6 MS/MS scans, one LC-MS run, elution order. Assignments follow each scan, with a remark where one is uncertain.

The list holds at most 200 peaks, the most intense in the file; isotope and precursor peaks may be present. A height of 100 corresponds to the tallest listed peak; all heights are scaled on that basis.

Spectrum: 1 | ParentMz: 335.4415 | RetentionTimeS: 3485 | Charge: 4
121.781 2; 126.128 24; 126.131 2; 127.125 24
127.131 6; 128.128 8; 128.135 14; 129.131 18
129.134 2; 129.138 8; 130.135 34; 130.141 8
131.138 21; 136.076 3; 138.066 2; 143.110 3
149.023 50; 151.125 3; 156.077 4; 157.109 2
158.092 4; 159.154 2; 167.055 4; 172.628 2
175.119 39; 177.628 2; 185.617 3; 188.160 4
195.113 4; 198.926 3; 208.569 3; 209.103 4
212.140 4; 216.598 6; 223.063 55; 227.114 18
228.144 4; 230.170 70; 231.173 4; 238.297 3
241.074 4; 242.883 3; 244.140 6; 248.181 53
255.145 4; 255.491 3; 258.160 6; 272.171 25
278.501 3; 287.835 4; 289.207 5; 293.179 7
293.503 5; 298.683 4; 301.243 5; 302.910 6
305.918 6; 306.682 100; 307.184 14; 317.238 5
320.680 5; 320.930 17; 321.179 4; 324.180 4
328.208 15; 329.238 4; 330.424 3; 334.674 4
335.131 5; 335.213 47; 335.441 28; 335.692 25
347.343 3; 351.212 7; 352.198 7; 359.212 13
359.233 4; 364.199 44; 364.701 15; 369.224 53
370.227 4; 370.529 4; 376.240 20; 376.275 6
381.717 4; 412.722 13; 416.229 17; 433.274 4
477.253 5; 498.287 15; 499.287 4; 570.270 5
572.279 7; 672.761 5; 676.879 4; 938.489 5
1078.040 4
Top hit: [TMT6plex]-ERPDSRPPR, probability 0.99
Mods: a TMT 6/10/11-plex tag on the N-terminus | Calculated monoisotopic mass: 1337.7367 Da | Error: +0.2 ppm | Share of listed intensity explained: 57% | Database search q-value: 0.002
Identified fragments: 175.119: y1; 272.171: y2; 369.224: y3; 412.722: y7^2+; 359.212: b1; 258.160: b2^2+; 306.682: b3^2+; 364.199: b4^2+; 324.180: b6^3+; 157.109: y1-H2O; 158.092: y1-NH3; 255.145: y2-NH3; 351.212: y3-H2O; 352.198: y3-NH3; 498.287: b2-NH3; 477.253: b6-NH3^2+; 335.441: precursor^4+; 230.170: tag ion; 126.128: reporter; 126.131: reporter; 127.125: reporter; 127.131: reporter; 128.128: reporter; 128.135: reporter; 129.131: reporter; 129.134: reporter; 129.138: reporter; 130.135: reporter; 130.141: reporter; 131.138: reporter; 231.173: tag ion M+1; 307.184: b3^2+ M+1; 335.692: precursor^4+ M+1; 364.701: b4^2+ M+1; 370.227: y3 M+1; 499.287: b2-NH3 M+1

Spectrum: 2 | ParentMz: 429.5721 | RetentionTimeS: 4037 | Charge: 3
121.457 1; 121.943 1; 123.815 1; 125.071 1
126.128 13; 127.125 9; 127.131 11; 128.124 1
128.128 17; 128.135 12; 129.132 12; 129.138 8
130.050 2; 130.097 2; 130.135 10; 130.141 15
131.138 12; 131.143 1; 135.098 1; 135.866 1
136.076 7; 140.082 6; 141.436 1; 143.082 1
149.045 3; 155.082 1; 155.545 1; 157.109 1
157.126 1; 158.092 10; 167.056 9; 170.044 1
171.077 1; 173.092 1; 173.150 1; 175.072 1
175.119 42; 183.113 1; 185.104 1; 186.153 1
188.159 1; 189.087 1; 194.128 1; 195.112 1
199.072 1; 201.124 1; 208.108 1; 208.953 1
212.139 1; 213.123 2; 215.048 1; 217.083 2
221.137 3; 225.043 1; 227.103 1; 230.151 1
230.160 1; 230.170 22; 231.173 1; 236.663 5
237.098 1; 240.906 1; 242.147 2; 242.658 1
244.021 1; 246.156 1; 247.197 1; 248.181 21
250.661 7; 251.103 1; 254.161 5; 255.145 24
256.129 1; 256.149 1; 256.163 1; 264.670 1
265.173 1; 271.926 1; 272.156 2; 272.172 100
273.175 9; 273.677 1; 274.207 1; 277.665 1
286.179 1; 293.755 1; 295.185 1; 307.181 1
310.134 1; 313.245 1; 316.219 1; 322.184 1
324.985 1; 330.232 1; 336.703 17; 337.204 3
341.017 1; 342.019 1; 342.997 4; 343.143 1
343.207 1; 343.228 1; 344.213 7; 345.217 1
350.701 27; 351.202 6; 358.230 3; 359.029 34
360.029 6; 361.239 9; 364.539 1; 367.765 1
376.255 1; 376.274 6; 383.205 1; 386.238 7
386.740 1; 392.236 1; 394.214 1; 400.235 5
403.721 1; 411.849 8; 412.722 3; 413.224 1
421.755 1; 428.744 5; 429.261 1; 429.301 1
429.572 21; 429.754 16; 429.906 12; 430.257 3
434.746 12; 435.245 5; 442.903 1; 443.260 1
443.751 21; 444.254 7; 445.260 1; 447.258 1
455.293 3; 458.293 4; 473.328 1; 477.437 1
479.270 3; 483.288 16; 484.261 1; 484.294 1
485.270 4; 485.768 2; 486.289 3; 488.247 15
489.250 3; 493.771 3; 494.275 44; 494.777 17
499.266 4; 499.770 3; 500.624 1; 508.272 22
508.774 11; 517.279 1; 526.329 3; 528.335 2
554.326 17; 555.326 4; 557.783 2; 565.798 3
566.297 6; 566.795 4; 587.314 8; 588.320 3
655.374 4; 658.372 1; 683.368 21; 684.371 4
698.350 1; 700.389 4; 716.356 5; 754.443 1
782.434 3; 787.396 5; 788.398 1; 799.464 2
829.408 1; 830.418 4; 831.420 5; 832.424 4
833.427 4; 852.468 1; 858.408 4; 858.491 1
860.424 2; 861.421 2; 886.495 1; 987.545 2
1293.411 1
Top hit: [TMT6plex]-NRAEVSQ[Deamidated]PR, probability 0.99
Mods: a TMT 6/10/11-plex tag on the N-terminus and deamidation on Q7 | Calculated monoisotopic mass: 1285.6942 Da | Error: +0.2 ppm | Share of listed intensity explained: 61% | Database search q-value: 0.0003 | Taxon: Homo sapiens
Identified fragments: 175.119: y1; 272.172: y2; 488.247: y4; 587.314: y5; 716.356: y6; 787.396: y7; 344.213: b1; 250.661: b2^2+; 286.179: b3^2+; 700.389: b4; 350.701: b4^2+; 799.464: b5; 400.235: b5^2+; 886.495: b6; 443.751: b6^2+; 508.272: b7^2+; 157.109: y1-H2O; 158.092: y1-NH3; 254.161: y2-H2O; 255.145: y2-NH3; 383.205: y3-H2O; 698.350: y6-H2O; 483.288: b2-NH3; 242.147: b2-NH3^2+; 554.326: b3-NH3; 277.665: b3-NH3^2+; 683.368: b4-NH3; 782.434: b5-NH3; 434.746: b6-H2O^2+; 499.266: b7-H2O^2+; 316.219: a1; 429.572: precursor^3+; 189.087: int. SQ[Deamidated]-CO; 199.072: int. SQ[Deamidated]-H2O; 217.083: int. SQ[Deamidated]; 227.103: int. Q[Deamidated]P; 230.170: tag ion; 126.128: reporter; 127.125: reporter; 127.131: reporter; 128.124: reporter; 128.128: reporter; 128.135: reporter; 129.132: reporter; 129.138: reporter; 130.135: reporter; 130.141: reporter; 131.138: reporter; 131.143: reporter; 231.173: tag ion M+1; 256.149: y2-NH3 M+1; 273.175: y2 M+1; 345.217: b1 M+1; 351.202: b4^2+ M+1; 429.906: precursor^3+ M+1; 435.245: b6-H2O^2+ M+1; 444.254: b6^2+ M+1; 484.294: b2-NH3 M+1; 489.250: y4 M+1; 499.770: b7-H2O^2+ M+1; 508.774: b7^2+ M+1; 555.326: b3-NH3 M+1; 588.320: y5 M+1; 684.371: b4-NH3 M+1; 788.398: y7 M+1

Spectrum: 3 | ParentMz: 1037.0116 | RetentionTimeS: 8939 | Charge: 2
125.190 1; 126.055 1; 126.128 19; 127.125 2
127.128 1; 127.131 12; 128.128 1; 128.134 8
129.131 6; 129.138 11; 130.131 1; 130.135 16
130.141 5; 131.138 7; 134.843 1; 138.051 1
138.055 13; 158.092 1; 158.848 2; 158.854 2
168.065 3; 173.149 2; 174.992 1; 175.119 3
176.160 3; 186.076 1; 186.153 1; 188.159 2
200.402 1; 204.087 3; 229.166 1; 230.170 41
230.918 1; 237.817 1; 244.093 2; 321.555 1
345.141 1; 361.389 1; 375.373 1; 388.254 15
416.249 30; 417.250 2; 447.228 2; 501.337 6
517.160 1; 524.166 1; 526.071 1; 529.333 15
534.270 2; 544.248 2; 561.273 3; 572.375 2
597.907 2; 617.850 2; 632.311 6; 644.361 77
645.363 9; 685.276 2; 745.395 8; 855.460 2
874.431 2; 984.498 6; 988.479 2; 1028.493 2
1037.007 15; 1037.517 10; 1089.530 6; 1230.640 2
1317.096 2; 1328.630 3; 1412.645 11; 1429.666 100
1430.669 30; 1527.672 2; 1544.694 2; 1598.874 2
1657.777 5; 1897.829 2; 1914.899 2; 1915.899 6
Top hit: [TMT6plex]-WLDPNETNEIANANSR, probability 0.99
Mods: a TMT 6/10/11-plex tag on the N-terminus | Calculated monoisotopic mass: 2072.0126 Da | Error: -1.9 ppm | Share of listed intensity explained: 88% | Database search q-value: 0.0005 | Taxon: Homo sapiens
Identified fragments: 175.119: y1; 447.228: y4; 561.273: y5; 632.311: y6; 745.395: y7; 874.431: y8; 988.479: y9; 1089.530: y10; 1429.666: y13; 1544.694: y14; 1657.777: y15; 416.249: b1; 529.333: b2; 644.361: b3; 855.460: b5; 984.498: b6; 1328.630: b9; 158.092: y1-NH3; 544.248: y5-NH3; 1412.645: y13-NH3; 1527.672: y14-NH3; 388.254: a1; 501.337: a2; 1028.493: precursor-NH3^2+; 1037.007: precursor^2+; 244.093: int. NE; 345.141: int. NET; 685.276: int. PNETNE; 230.170: tag ion; 126.128: reporter; 127.125: reporter; 127.128: reporter; 127.131: reporter; 128.128: reporter; 128.134: reporter; 129.131: reporter; 129.138: reporter; 130.131: reporter; 130.135: reporter; 130.141: reporter; 131.138: reporter; 417.250: b1 M+1; 645.363: b3 M+1; 1037.517: precursor^2+ M+1; 1430.669: y13 M+1

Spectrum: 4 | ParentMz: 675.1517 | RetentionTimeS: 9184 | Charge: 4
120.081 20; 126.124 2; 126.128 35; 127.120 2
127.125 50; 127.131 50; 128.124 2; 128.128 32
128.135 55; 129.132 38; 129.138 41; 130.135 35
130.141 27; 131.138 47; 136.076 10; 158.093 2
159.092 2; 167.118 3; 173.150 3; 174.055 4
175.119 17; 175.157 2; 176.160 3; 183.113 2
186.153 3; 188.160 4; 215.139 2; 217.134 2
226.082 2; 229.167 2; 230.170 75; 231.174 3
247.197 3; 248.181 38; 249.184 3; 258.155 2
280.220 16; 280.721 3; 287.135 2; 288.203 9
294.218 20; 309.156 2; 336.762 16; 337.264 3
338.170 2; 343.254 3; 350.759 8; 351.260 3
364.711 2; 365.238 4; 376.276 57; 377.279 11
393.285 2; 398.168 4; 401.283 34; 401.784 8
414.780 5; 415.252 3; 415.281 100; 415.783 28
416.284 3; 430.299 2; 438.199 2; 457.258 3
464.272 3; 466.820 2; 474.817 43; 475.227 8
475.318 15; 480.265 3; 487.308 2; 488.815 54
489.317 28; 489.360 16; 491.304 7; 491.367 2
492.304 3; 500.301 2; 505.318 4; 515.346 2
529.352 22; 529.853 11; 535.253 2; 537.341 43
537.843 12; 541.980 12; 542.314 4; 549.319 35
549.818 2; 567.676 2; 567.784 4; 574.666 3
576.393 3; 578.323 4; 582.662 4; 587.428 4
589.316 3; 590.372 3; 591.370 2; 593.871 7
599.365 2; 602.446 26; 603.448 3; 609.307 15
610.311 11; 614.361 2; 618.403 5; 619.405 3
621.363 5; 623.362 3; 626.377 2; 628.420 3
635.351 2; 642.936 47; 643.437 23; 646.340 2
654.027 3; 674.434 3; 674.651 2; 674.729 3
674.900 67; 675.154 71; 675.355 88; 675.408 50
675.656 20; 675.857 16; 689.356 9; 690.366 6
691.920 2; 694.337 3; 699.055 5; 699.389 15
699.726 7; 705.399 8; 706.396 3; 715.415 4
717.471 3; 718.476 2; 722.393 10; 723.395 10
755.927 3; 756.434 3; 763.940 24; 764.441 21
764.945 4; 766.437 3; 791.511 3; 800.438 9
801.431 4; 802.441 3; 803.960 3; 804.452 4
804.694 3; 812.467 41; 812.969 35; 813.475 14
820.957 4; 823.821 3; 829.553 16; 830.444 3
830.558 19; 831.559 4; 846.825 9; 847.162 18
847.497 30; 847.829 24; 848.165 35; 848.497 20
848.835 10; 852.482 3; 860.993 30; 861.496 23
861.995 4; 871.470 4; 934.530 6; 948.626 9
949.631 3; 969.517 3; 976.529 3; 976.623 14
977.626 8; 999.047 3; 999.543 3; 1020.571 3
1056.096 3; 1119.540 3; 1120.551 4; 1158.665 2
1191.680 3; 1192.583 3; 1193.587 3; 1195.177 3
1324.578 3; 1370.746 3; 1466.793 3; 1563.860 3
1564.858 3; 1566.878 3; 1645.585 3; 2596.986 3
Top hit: [TMT6plex]-K[TMT6plex]IEFPPPNEEARLDILK[TMT6plex] with an M+1 precursor, probability 0.99
Mods: a TMT 6/10/11-plex tag on the N-terminus, a TMT 6/10/11-plex tag on K1 and a TMT 6/10/11-plex tag on K17 | Calculated monoisotopic mass: 2695.5881 Da | Share of listed intensity explained: 62% | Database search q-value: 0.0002 | Taxon: Homo sapiens
Identified fragments: 376.276: y1; 489.360: y2; 602.446: y3; 717.471: y4; 830.558: y5; 529.352: y7^2+; 593.871: y8^2+; 715.415: y10^2+; 763.940: y11^2+; 812.467: y12^2+; 541.980: y12^3+; 860.993: y13^2+; 934.530: y14^2+; 999.047: y15^2+; 587.428: b1; 294.218: b1^2+; 350.759: b2^2+; 829.553: b3; 415.281: b3^2+; 976.623: b4; 488.815: b4^2+; 537.341: b5^2+; 699.055: b14^3+; 803.960: y12-NH3^2+; 852.482: y13-NH3^2+; 948.626: a4; 674.900: precursor^4+; 309.156: int. PPN; 438.199: int. PPNE; 535.253: int. PPPNE; 120.081: imm F; 230.170: tag ion; 126.124: reporter; 126.128: reporter; 127.120: reporter; 127.125: reporter; 127.131: reporter; 128.124: reporter; 128.128: reporter; 128.135: reporter; 129.132: reporter; 129.138: reporter; 130.135: reporter; 130.141: reporter; 131.138: reporter; 231.174: tag ion M+1; 351.260: b2^2+ M+1; 377.279: y1 M+1; 415.783: b3^2+ M+1; 416.284: b3^2+ M+2; 489.317: b4^2+ M+1; 529.853: y7^2+ M+1; 537.843: b5^2+ M+1; 542.314: y12^3+ M+1; 603.448: y3 M+1; 675.154: precursor^4+ M+1; 675.408: precursor^4+ M+2; 675.656: precursor^4+ M+3; 699.389: b14^3+ M+1; 699.726: b14^3+ M+2; 718.476: y4 M+1; 764.441: y11^2+ M+1; 764.945: y11^2+ M+2; 812.969: y12^2+ M+1; 813.475: y12^2+ M+2; 831.559: y5 M+1; 861.496: y13^2+ M+1; 861.995: y13^2+ M+2; 949.631: a4 M+1; 977.626: b4 M+1; 999.543: y15^2+ M+1

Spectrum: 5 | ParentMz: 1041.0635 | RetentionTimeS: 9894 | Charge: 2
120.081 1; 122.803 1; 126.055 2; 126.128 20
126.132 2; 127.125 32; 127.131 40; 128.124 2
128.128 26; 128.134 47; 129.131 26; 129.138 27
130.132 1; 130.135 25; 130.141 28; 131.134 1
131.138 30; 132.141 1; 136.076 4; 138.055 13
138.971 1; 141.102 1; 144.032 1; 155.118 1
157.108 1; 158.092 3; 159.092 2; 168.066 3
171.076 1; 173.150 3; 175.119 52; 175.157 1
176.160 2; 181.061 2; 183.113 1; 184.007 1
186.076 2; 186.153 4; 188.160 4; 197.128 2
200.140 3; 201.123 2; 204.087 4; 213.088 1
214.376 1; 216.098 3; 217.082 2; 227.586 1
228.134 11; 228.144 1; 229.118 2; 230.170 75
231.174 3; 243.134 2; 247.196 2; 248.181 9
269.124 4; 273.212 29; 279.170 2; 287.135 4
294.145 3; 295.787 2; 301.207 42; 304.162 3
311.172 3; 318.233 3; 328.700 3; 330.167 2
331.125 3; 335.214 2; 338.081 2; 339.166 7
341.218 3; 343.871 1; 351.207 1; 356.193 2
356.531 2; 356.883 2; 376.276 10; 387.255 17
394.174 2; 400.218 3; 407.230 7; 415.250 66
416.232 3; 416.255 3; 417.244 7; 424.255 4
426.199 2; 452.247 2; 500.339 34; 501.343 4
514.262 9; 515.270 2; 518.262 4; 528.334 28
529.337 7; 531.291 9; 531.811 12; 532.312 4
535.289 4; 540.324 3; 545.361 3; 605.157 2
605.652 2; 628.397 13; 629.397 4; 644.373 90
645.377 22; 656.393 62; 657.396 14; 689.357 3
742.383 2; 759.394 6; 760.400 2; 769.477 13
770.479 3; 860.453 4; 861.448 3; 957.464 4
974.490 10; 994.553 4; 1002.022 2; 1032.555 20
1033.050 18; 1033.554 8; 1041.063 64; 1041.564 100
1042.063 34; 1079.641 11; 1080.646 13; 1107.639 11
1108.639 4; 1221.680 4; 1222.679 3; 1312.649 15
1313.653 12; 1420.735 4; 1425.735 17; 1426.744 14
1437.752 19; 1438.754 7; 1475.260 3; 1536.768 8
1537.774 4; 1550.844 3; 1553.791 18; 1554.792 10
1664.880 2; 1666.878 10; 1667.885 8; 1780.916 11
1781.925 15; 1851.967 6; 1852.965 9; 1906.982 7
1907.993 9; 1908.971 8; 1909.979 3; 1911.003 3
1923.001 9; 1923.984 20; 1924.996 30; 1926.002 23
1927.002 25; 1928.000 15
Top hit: [TMT6plex]-ANLQID[Dehydrated]QINTDLNLER, probability 0.90
Mods: a TMT 6/10/11-plex tag on the N-terminus and dehydration on D6 | Calculated monoisotopic mass: 2080.1116 Da | Error: +0.4 ppm | Share of listed intensity explained: 81% | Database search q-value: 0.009 | Taxon: Homo sapiens
Identified fragments: 175.119: y1; 304.162: y2; 417.244: y3; 531.291: y4; 644.373: y5; 759.394: y6; 860.453: y7; 974.490: y8; 1312.649: y11; 1425.735: y12; 1553.791: y13; 1666.878: y14; 1780.916: y15; 301.207: b1; 415.250: b2; 528.334: b3; 656.393: b4; 769.477: b5; 994.553: b7; 1107.639: b8; 1221.680: b9; 1437.752: b11; 1550.844: b12; 1664.880: b13; 157.108: y1-H2O; 158.092: y1-NH3; 287.135: y2-NH3; 400.218: y3-NH3; 514.262: y4-NH3; 957.464: y8-NH3; 535.289: y9-H2O^2+; 1536.768: y13-NH3; 1420.735: b11-NH3; 273.212: a1; 387.255: a2; 500.339: a3; 628.397: a4; 1079.641: a8; 1032.555: precursor-NH3^2+; 1041.063: precursor^2+; 200.140: int. NL-CO; 201.123: int. DL-CO; 216.098: int. NT; 217.082: int. TD; 228.134: int. NL; 229.118: int. DL; 243.134: int. LE; 330.167: int. TDL; 331.125: int. NTD; 339.166: int. QID[Dehydrated]; 341.218: int. LNL; 356.193: int. NLQ; 452.247: int. LQID[Dehydrated]; 230.170: tag ion; 126.128: reporter; 126.132: reporter; 127.125: reporter; 127.131: reporter; 128.124: reporter; 128.128: reporter; 128.134: reporter; 129.131: reporter; 129.138: reporter; 130.132: reporter; 130.135: reporter; 130.141: reporter; 131.134: reporter; 131.138: reporter; 132.141: reporter M+1; 231.174: tag ion M+1; 416.255: b2 M+1; 501.343: a3 M+1; 515.270: y4-NH3 M+1; 529.337: b3 M+1; 629.397: a4 M+1; 645.377: y5 M+1; 657.396: b4 M+1; 760.400: y6 M+1; 770.479: b5 M+1; 1033.050: precursor-NH3^2+ M+1; 1033.554: precursor-NH3^2+ M+2; 1041.564: precursor^2+ M+1; 1042.063: precursor^2+ M+2; 1080.646: a8 M+1; 1108.639: b8 M+1; 1222.679: b9 M+1; 1313.653: y11 M+1; 1426.744: y12 M+1; 1438.754: b11 M+1; 1537.774: y13-NH3 M+1; 1554.792: y13 M+1; 1667.885: y14 M+1; 1781.925: y15 M+1

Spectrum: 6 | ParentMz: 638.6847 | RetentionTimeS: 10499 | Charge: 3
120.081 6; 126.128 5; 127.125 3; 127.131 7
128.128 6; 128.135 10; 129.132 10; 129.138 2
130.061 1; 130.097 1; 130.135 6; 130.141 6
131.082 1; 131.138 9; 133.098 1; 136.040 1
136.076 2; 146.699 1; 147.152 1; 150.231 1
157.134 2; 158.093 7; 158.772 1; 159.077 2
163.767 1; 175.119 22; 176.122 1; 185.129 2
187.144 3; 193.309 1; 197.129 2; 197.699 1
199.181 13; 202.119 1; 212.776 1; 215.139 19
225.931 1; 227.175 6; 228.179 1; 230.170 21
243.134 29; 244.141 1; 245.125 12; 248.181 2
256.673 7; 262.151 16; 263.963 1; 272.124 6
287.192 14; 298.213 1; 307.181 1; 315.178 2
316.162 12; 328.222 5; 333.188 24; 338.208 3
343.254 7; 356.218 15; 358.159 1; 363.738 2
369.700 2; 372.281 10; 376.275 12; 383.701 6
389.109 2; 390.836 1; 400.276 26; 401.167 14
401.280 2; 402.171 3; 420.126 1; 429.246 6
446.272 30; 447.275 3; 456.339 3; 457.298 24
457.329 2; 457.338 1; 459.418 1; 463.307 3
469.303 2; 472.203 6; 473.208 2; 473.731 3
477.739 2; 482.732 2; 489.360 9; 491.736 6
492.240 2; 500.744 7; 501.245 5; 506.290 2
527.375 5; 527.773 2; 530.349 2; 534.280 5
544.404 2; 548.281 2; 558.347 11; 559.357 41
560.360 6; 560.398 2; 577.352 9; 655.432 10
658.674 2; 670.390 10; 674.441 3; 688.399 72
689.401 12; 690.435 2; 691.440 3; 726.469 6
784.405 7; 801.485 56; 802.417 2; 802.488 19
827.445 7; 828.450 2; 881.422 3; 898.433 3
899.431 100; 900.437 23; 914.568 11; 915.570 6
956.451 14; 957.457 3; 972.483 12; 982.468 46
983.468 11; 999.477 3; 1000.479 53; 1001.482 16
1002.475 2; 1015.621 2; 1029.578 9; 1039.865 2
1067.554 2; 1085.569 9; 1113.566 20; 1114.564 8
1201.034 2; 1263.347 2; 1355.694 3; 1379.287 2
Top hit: [TMT6plex]-GLGTDED[Dehydrated]TLIEILASR, probability 0.50 / [TMT6plex]-GLGTD[Dehydrated]EDTLIEILASR, probability 0.25 / [TMT6plex]-GLGTDE[Dehydrated]DTLIEILASR, probability 0.15
Taxon: Homo sapiens
Identified fragments (best match): 175.119: y1; 262.151: y2; 333.188: y3; 446.272: y4; 559.357: y5; 688.399: y6; 801.485: y7; 914.568: y8; 1015.621: y9; 287.192: b1; 400.276: b2; 457.298: b3; 558.347: b4; 802.417: b6; 899.431: b7; 1000.479: b8; 1113.566: b9; 1355.694: b11; 158.093: y1-NH3; 244.141: y2-H2O; 245.125: y2-NH3; 315.178: y3-H2O; 316.162: y3-NH3; 429.246: y4-NH3; 670.390: y6-H2O; 784.405: b6-H2O; 881.422: b7-H2O; 982.468: b8-H2O; 372.281: a2; 530.349: a4; 972.483: a8; 1085.569: a9; 131.082: int. GT-CO; 157.134: int. LA-CO; 159.077: int. GT; 185.129: int. LA; 187.144: int. TL-CO; 197.129: int. TL-H2O; 199.181: int. LI-CO; 215.139: int. TL; 227.175: int. LI; 243.134: int. IE; 298.213: int. ILA; 328.222: int. TLI; 338.208: int. LIE-H2O; 356.218: int. LIE; 469.303: int. LIEI; 230.170: tag ion; 126.128: reporter; 127.125: reporter; 127.131: reporter; 128.128: reporter; 128.135: reporter; 129.132: reporter; 129.138: reporter; 130.135: reporter; 130.141: reporter; 131.138: reporter; 176.122: y1 M+1; 228.179: int. LI M+1; 401.280: b2 M+1; 447.275: y4 M+1; 560.360: y5 M+1; 689.401: y6 M+1; 802.488: y7 M+1; 900.437: b7 M+1; 915.570: y8 M+1; 983.468: b8-H2O M+1; 1001.482: b8 M+1; 1114.564: b9 M+1

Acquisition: Organism: Homo sapiens. The sample: material: lung tissue; clinical group: never-smoker lung adenocarcinoma without EGFR or ALK alteration; extract: tryptic peptides, high-pH reversed-phase fraction, global proteome; fraction: 9. The protease used was trypsin. Fragmentation was carried out by HCD, with Q Exactive as the instrument.